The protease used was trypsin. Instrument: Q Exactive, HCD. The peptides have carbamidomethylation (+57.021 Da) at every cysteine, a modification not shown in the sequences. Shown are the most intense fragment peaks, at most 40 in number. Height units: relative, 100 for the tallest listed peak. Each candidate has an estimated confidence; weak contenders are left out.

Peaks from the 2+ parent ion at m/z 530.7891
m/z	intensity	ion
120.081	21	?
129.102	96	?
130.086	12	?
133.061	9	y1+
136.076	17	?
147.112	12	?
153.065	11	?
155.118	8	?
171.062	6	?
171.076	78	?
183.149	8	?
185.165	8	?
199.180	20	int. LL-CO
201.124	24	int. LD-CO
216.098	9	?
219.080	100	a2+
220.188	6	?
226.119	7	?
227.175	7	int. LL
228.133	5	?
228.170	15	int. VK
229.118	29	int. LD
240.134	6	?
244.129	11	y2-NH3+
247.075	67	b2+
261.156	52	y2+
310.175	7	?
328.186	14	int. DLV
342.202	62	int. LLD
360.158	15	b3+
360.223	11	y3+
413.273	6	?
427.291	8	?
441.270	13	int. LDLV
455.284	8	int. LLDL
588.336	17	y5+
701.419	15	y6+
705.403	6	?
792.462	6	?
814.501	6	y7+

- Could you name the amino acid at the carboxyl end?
  Asparagine, i.e. N.

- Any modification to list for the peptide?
  No reportable modification.

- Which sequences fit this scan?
  DMLLDLVKN
How sure: secure

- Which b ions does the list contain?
  b2 and b3.

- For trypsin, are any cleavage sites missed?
  The missed-cleavage count is 1, with no cut after K8.